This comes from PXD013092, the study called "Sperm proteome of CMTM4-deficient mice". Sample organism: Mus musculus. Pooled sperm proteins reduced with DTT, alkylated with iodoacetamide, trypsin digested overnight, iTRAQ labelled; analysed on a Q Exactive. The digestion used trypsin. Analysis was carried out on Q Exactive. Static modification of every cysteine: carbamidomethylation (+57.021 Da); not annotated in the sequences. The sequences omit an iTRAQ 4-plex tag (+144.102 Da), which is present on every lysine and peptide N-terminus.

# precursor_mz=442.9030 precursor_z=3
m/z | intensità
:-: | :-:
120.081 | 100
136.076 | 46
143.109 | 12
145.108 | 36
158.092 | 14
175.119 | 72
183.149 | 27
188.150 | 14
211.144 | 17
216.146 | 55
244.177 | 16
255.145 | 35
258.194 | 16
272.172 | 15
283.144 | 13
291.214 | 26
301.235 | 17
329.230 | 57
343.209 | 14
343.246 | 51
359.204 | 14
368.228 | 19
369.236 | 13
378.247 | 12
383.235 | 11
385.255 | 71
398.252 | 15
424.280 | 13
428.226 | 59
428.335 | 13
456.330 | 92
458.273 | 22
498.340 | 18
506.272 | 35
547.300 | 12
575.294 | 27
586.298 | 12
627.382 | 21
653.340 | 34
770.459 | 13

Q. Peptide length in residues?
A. Residues: 10.

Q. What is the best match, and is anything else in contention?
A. APDFVFYAPR, secure, 99%

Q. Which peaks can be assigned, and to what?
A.
175.119 → y1
272.172 → y2
343.209 → y3
506.272 → y4
653.340 → y5
216.146 → b1
428.226 → b3
575.294 → b4
158.092 → y1-NH3
255.145 → y2-NH3
188.150 → a1
547.300 → a4
120.081 → F immonium
136.076 → Y immonium
145.108 → intact tag